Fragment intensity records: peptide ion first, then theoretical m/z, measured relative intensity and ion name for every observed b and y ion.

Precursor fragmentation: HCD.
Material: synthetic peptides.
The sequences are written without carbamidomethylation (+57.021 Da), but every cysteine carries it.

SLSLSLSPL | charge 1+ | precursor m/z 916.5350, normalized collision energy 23
688.388 -> 100.00 "b7",
601.356 -> 25.39 "b6",
488.271 -> 22.50 "b5",
229.155 -> 16.55 "y2",
316.187 -> 14.47 "y3",
401.239 -> 9.13 "b4",
516.303 -> 8.13 "y5",
629.387 -> 5.45 "y6",
288.155 -> 4.99 "b3",
716.419 -> 4.99 "y7",
785.440 -> 4.84 "b8",
429.271 -> 3.60 "y4",
201.123 -> 1.61 "b2"

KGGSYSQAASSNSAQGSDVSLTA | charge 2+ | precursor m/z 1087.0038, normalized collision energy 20
1042.480 -> 100.00 "b22^2",
891.898 -> 64.40 "b19^2",
991.956 -> 58.84 "b21^2",
935.414 -> 49.10 "b20^2",
842.364 -> 35.99 "b18^2",
850.405 -> 34.91 "b9",
1424.640 -> 30.49 "b15",
1296.582 -> 27.73 "b14",
779.368 -> 24.23 "b8",
1024.469 -> 21.67 "b11",
1782.789 -> 19.98 "b19",
1323.602 -> 17.50 "y14",
749.368 -> 16.43 "y8",
877.426 -> 16.22 "y9",
708.331 -> 16.10 "b7",
937.437 -> 16.08 "b10",
391.219 -> 13.82 "y4",
191.103 -> 13.09 "y2",
1138.512 -> 11.93 "b12",
1225.544 -> 9.66 "b13",
493.241 -> 9.06 "b5",
1568.694 -> 8.36 "b17",
1394.639 -> 8.04 "y15",
1035.495 -> 7.75 "y11",
1683.720 -> 7.54 "b18",
1465.677 -> 7.29 "y16",
948.463 -> 6.89 "y10",
1236.570 -> 6.69 "y13",
490.287 -> 6.04 "y5",
580.273 -> 5.83 "b6",
1149.538 -> 5.32 "y12",
1481.661 -> 5.20 "b16",
304.187 -> 4.25 "y3",
741.334 -> 4.11 "b16^2",
1869.821 -> 3.94 "b20",
784.850 -> 3.67 "b17^2",
1680.767 -> 3.34 "y18",
692.346 -> 3.30 "y7",
330.177 -> 2.90 "b4",
1593.735 -> 2.29 "y17",
605.314 -> 2.11 "y6",
186.124 -> 1.89 "b2",
712.824 -> 1.89 "b15^2"

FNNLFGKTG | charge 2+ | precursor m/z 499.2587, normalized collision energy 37
262.119 -> 100.00 "b2",
362.203 -> 49.19 "y4",
509.272 -> 39.55 "y5",
376.162 -> 30.81 "b3",
305.182 -> 29.79 "y3",
177.087 -> 25.56 "y2",
622.356 -> 5.99 "y6",
736.399 -> 5.53 "y7",
489.246 -> 4.55 "b4",
850.442 -> 2.87 "y8"

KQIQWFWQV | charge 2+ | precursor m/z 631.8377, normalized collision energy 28
831.451 -> 100.00 "b6",
1017.531 -> 63.87 "b7",
246.145 -> 33.74 "y2",
684.383 -> 33.33 "b5",
370.245 -> 22.47 "b3",
498.303 -> 17.11 "b4",
509.269 -> 16.92 "b7^2",
432.224 -> 14.94 "y3",
1145.589 -> 12.21 "b8",
118.086 -> 9.21 "y1",
573.298 -> 7.32 "b8^2",
257.161 -> 4.39 "b2",
579.293 -> 3.92 "y4",
765.372 -> 3.90 "y5",
416.229 -> 2.24 "b6^2"

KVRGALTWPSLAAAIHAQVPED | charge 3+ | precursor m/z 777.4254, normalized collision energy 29
360.140 -> 100.00 "y3",
986.068 -> 50.24 "b19^2",
936.534 -> 43.31 "b18^2",
912.541 -> 17.13 "b8",
872.504 -> 13.13 "b17^2",
836.986 -> 10.58 "b16^2",
456.774 -> 9.54 "b8^2",
459.209 -> 6.79 "y4",
640.877 -> 5.92 "b12^2",
711.914 -> 5.73 "b14^2",
548.817 -> 5.08 "b10^2",
263.087 -> 4.89 "y2",
605.359 -> 4.87 "b11^2",
1050.521 -> 4.78 "y10",
768.456 -> 4.65 "b15^2",
726.462 -> 3.96 "b7",
1121.559 -> 3.38 "y11",
134.045 -> 3.33 "y1",
676.396 -> 3.14 "b13^2",
979.484 -> 2.34 "y9",
505.301 -> 1.41 "b9^2",
561.283 -> 1.12 "y11^2"

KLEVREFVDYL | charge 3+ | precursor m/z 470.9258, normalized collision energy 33
558.806 -> 100.00 "b9^2",
132.102 -> 99.41 "y1",
451.758 -> 23.77 "b7^2",
1116.605 -> 20.68 "b9",
501.293 -> 16.21 "b8^2",
295.165 -> 13.79 "y2",
470.297 -> 12.11 "b4",
640.338 -> 8.91 "b10^2",
242.186 -> 8.49 "b2",
378.224 -> 4.19 "b6^2",
371.229 -> 3.65 "b3",
902.509 -> 2.24 "b7",
755.441 -> 1.51 "b6",
1001.578 -> 1.25 "b8"

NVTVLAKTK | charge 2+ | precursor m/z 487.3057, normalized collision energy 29
760.493 -> 100.00 "y7",
214.119 -> 34.25 "b2",
560.377 -> 20.79 "y5",
659.445 -> 18.08 "y6",
447.293 -> 10.60 "y4",
315.166 -> 5.08 "b3",
376.255 -> 3.85 "y3",
147.113 -> 3.79 "y1",
380.750 -> 3.45 "y7^2",
248.160 -> 3.00 "y2",
859.561 -> 2.25 "y8",
430.284 -> 1.90 "y8^2"

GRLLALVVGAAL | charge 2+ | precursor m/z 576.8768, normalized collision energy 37
723.488 -> 100.00 "b7",
879.577 -> 75.78 "b9",
624.419 -> 63.77 "b6",
132.102 -> 49.71 "y1",
203.139 -> 42.92 "y2",
950.615 -> 39.58 "b10",
822.556 -> 26.54 "b8",
362.247 -> 22.61 "b7^2",
440.292 -> 16.50 "b9^2",
440.298 -> 16.50 "b4",
1021.652 -> 15.64 "b11",
411.782 -> 15.20 "b8^2"

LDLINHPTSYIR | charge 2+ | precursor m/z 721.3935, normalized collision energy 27
736.399 -> 100.00 "y6",
607.338 -> 48.17 "y10^2",
987.501 -> 40.60 "y8",
342.202 -> 31.84 "b3",
873.458 -> 29.22 "y7",
706.388 -> 28.64 "b6",
494.254 -> 18.15 "y8^2",
550.796 -> 11.98 "y9^2",
664.852 -> 9.75 "y11^2",
175.119 -> 8.88 "y1",
229.118 -> 8.65 "b2",
437.233 -> 8.48 "y7^2",
1100.585 -> 6.78 "y9",
569.329 -> 6.03 "b5",
455.286 -> 5.84 "b4",
639.346 -> 4.34 "y5",
1267.668 -> 3.55 "b11",
288.203 -> 3.28 "y2",
538.298 -> 2.90 "y4",
1154.584 -> 2.14 "b10",
451.266 -> 2.09 "y3",
1213.669 -> 1.12 "y10",
904.489 -> 1.01 "b8",
991.521 -> 1.00 "b9",
803.441 -> 0.82 "b7",
1328.696 -> 0.64 "y11",
368.703 -> 0.58 "y6^2",
577.796 -> 0.38 "b10^2"